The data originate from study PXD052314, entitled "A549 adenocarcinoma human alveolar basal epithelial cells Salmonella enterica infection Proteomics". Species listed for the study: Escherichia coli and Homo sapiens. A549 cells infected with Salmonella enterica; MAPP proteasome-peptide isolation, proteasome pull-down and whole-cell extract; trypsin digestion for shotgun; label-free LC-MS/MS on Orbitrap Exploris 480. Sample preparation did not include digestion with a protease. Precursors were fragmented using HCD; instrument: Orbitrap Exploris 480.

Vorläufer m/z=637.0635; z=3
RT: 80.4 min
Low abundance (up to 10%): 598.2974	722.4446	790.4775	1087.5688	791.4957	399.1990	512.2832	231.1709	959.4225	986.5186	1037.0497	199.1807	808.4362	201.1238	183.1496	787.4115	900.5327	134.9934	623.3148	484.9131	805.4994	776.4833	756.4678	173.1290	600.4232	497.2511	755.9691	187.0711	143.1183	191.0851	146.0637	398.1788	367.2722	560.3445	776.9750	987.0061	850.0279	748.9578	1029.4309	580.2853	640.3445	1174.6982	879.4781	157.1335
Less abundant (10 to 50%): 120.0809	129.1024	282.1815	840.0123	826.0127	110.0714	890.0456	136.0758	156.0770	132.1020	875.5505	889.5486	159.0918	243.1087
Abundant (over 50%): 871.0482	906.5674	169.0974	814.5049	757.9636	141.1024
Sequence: PALIALRYQLQRGVVVL - secure, 99%
Modified residues: none
Elemental formula: C89H153N25O21
Share of listed intensity explained: 61%
Bonds covered: 9 of 16
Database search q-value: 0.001
Identified fragments:
871.0482	y15^2+
906.5674	y16^2+
169.0974	b2
814.5049	y14^2+
757.9636	y13^2+
141.1024	a2
282.1815	b3
840.0123	b15^2+
890.0456	b16^2+ M+1
136.0758	immonium Y
132.1020	y1
889.5486	b16^2+
722.4446	y12^2+
790.4775	b14^2+
231.1709	y2
1174.6982	y10